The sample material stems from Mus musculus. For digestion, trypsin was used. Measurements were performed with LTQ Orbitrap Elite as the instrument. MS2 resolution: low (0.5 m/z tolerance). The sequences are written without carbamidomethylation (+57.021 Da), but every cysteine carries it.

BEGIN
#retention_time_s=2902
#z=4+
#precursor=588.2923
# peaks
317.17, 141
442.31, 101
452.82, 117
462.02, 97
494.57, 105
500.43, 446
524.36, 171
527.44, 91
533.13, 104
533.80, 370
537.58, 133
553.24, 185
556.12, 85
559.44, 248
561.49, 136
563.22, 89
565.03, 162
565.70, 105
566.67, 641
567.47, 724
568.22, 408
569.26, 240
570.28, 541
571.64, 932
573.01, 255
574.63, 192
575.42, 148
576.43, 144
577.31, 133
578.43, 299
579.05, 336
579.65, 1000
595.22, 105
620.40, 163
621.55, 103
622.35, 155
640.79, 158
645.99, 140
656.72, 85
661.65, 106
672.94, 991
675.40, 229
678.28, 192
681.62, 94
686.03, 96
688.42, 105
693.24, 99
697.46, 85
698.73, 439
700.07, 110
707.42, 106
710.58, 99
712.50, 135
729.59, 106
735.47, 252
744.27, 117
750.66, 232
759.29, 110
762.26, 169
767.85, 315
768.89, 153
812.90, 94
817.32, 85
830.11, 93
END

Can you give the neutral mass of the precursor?
2349.140 Da, obtained as 4 × (m/z − 1.00728).

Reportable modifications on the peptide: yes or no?
No modification to report.

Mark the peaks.
698.73: y20(3+), 620.40: y6, 317.17: y3, 563.22: y5, 697.46: y13(2+)

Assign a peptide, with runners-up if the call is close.
QQASAITKEIHGHDVDGMDLGK, very high, 98%

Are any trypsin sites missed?
Uncut after K8; total 1.

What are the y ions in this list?
y3, y5, y6, y13 and y20.

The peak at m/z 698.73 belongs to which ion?
m/z 698.73 is labelled y20(3+), which refers to the last 20 residues (ASAITKEIHGHDVDGMDLGK), charge 3+.

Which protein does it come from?
Myozenin-2 (Myoz2, Q9JJW5), residues 13 to 34.